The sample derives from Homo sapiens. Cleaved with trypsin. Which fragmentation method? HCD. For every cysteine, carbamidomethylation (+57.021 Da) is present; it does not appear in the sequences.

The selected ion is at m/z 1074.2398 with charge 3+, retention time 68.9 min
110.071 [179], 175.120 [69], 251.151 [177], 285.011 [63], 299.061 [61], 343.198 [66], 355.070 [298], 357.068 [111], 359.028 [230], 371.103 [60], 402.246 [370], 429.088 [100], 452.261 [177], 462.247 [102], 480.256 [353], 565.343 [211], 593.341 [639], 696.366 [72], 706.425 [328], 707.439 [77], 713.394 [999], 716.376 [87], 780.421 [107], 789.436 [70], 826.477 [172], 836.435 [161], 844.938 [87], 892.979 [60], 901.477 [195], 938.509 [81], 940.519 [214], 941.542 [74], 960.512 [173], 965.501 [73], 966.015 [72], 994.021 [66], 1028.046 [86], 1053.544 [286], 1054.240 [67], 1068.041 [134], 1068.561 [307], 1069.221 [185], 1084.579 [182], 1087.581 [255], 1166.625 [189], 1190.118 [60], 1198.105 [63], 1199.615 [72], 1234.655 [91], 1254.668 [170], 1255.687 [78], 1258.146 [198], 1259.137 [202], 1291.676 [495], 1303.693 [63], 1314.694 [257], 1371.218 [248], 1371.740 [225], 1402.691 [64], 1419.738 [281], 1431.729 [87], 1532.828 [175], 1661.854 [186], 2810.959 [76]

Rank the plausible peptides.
{"AGLTHLITMDLHQKEIQGFFNIPVDNLR": "99%"}

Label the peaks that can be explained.
110.071 immonium H
175.120 y1
251.151 int. HL
343.198 b4
402.246 y3
452.261 a5
462.247 b5-H2O
480.256 b5
565.343 a6
593.341 b6
696.366 y6-NH3
706.425 b7
713.394 y6
716.376 b13++
780.421 b14++
826.477 y7
836.435 b15-NH3++
844.938 b15++
892.979 b16-NH3++
901.477 b16++
938.509 b9
940.519 y8
965.501 b17++
994.021 b18++
1028.046 y17++
1053.544 b10
1068.561 precursor-NH3+++
1084.579 y18++
1087.581 y9
1166.625 b11
1198.105 b21++
1234.655 y10
1254.668 b22++
1258.146 y21++
1291.676 y11
1303.693 b12
1314.694 y22++
1371.218 y23++
1402.691 y12-NH3
1419.738 y12
1431.729 b13
1532.828 y13
1661.854 y14

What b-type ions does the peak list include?
b4, b5, b6, b7, b9, b10, b11, b12, b13, b14, b15, b16, b17, b18, b21 and b22.